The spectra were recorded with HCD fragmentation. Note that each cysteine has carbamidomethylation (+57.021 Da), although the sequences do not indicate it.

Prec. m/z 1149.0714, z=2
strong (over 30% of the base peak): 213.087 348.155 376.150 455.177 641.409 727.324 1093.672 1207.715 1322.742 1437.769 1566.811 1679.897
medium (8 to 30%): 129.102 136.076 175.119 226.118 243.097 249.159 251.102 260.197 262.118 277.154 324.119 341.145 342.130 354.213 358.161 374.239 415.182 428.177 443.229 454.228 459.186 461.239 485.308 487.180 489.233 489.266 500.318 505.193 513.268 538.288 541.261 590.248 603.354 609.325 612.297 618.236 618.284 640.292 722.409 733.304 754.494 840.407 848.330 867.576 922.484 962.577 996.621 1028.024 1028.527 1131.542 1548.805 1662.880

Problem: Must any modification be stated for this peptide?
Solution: Yes. To report: acetylation on the N-terminus.

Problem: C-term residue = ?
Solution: L/I (leucine or isoleucine).

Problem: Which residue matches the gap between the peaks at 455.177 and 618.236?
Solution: It works out to 163.059, which fits tyrosine (Y) (residue mass 163.063).

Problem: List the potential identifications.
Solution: (+42.01)-AEPDYIEDDNPELIRPQKL
Conf.: 99%
Close rivals: none in contention

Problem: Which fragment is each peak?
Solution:
260.20 → y2 +KL
485.31 → y4 +PQ
641.41 → y5 +R
754.49 → y6 +I
867.58 → y7 +L
996.62 → y8 +E
1093.67 → y9 +P
1207.72 → y10 +N
1322.74 → y11 +D
1437.77 → y12 +D
1566.81 → y13 +E
1679.90 → y14 +I
1028.02 → y17++ +PDY
243.10 → b2 +(+42.01)-AE
455.18 → b4 +PD
618.24 → b5 +Y
1548.81 → y13-H2O
1662.88 → y14-NH3
590.25 → a5
213.09 → int. PD
226.12 → int. PQ
249.16 → int. YI-CO
277.15 → int. YI
324.12 → int. EPD-H2O
341.15 → int. NPE
342.13 → int. EPD
354.21 → int. PQK
358.16 → int. IED
376.15 → int. PDY
454.23 → int. NPEL
489.23 → int. PDYI
505.19 → int. EPDY
733.30 → int. PDYIED
136.08 → imm. Y
1028.53 → y17++ isotope

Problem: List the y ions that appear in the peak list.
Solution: y2, y4, y5, y6, y7, y8, y9, y10, y11, y12, y13, y14 and y17.

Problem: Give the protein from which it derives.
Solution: Protein FAM107B (FAM107B, Q9H098), residues 2 to 20.